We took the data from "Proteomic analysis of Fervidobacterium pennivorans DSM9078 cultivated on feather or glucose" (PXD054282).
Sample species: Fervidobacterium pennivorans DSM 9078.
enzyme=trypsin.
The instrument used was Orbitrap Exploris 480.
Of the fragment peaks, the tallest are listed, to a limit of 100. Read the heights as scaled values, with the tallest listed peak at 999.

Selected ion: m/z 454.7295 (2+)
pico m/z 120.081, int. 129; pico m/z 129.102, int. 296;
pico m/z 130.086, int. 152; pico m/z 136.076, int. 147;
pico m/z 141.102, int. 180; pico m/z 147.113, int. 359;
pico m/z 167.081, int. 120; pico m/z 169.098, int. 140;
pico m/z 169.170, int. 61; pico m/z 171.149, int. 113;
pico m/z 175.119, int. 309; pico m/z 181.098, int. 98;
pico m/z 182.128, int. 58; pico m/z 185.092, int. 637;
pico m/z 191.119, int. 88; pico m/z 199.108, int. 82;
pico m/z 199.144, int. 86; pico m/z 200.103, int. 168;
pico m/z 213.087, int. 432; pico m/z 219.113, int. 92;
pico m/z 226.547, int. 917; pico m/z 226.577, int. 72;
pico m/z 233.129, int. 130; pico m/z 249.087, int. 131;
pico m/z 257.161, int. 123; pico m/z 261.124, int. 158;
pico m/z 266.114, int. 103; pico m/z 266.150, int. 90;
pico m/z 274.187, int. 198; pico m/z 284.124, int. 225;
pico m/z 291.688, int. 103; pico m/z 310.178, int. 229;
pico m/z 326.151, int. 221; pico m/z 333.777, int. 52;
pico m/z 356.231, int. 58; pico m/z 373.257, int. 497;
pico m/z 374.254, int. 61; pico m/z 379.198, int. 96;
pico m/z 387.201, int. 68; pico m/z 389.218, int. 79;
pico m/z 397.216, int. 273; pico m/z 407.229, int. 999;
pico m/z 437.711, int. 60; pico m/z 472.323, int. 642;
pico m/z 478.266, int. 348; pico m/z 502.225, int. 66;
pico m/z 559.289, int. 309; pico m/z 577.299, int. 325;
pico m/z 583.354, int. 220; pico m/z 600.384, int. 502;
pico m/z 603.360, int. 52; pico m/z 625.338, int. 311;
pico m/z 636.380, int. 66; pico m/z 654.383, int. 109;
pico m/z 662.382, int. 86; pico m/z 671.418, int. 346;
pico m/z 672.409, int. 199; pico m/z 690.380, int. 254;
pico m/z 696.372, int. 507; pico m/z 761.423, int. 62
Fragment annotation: 147.113 is y1 +K; 310.178 is y2 +Y; 407.229 is y3 +P; 478.266 is y4 +A; 625.338 is y5 +F; 696.372 is y6 +A; 397.216 is y7++ +P; 213.087 is b2 +DP; 284.124 is b3 +A; 502.225 is b5 +FA; 129.102 is y1-H2O; 130.086 is y1-NH3; 389.218 is y3-H2O; 266.114 is b3-H2O; 185.092 is a2; 387.201 is internal PAFA; 120.081 is imm. F; 136.076 is imm. Y
Match: DPAFAPYK, 0.99
Chemical formula: C44H61N9O12; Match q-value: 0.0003; Observed mass: 907.444 Da; Order not shown by the fragments: none
Looks chimeric with: KYSPTIAQVVVR, charge 3, m/z 454.27; its peaks: 175.119 is y1; 274.187 is y2; 373.257 is y3; 379.198 is b3; 472.323 is y4; 577.299 is b5; 600.384 is y5; 671.418 is y6; 690.380 is b6; 761.423 is b7